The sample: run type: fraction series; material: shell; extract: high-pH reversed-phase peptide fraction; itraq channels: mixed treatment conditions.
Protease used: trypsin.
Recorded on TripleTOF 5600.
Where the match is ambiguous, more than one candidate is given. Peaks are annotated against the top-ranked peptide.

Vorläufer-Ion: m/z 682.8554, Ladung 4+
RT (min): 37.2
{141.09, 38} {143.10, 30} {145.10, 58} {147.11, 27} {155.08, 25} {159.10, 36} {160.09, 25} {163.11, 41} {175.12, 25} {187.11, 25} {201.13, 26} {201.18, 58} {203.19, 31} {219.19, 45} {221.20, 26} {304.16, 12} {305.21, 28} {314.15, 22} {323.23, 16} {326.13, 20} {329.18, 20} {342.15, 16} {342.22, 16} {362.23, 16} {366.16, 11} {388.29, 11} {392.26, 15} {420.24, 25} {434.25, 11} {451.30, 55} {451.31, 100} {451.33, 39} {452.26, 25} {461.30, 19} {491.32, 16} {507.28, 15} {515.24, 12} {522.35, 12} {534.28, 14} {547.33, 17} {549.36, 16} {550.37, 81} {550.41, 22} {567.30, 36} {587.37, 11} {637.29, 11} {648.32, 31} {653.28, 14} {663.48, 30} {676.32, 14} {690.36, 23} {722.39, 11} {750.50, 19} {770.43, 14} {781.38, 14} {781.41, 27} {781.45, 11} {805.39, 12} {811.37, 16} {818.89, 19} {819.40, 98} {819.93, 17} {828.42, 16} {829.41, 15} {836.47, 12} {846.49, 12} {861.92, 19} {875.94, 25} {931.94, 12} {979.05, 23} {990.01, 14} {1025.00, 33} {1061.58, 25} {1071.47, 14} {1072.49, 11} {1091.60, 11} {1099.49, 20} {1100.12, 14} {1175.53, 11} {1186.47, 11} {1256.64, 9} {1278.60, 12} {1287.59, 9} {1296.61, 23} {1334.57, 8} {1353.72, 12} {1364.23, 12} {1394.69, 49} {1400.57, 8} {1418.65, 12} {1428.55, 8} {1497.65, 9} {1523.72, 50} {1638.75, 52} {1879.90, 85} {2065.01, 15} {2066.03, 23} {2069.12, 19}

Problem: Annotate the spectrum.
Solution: 451.31 (y1+ +K(+304.21)) | 663.48 (y3+ +IV) | 750.50 (y4+ +S) | 567.30 (b2+ +(+304.21)-FD) | 781.41 (b4+ +VD) | 648.32 (b8++) | 1394.69 (b9+ +V) | 1523.72 (b10+ +E) | 819.40 (b11++ +N) | 875.94 (b12++ +I) | 1879.90 (b13+ +E) | 2066.03 (b15+ +VS) | 1278.60 (b8-NH3+) | 931.94 (b13-NH3++) | 1025.00 (b15-NH3++) | 305.21 (cleaved tag)

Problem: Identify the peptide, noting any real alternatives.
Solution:
* (+304.21)-FDVDERDNVENIEVSIVK(+304.21) | confident